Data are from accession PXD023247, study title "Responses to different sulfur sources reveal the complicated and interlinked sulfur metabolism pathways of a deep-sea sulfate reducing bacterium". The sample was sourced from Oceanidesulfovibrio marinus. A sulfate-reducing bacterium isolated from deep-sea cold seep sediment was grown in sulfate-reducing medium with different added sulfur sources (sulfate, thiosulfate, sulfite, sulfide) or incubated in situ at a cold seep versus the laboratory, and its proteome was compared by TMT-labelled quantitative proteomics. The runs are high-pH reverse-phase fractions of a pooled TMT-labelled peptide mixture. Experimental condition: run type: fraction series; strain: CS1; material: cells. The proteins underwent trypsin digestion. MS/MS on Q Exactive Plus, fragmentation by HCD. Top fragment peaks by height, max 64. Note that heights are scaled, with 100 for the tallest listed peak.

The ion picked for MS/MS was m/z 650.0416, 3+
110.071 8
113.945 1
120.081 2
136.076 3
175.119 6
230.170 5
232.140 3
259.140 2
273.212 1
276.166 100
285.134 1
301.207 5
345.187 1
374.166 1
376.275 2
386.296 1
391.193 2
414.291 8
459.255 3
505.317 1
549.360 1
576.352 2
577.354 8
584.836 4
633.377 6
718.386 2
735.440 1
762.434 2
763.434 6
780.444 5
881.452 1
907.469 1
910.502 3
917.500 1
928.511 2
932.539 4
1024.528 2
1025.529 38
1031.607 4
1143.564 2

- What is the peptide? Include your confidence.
  [TMT6plex]-GLFTGGLGVHFGAEK[TMT6plex]
Confidence in the match: 0.99
Next best: nothing close

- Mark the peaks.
  imm. H	110.071
y4	633.377
tag ion	230.170
y5	780.444
b9	1031.607
b8	932.539
b10++	584.836
y6++	459.255
b6	762.434
y1	376.275
imm. F	120.081
y3	576.352
y2	505.317
y6	917.500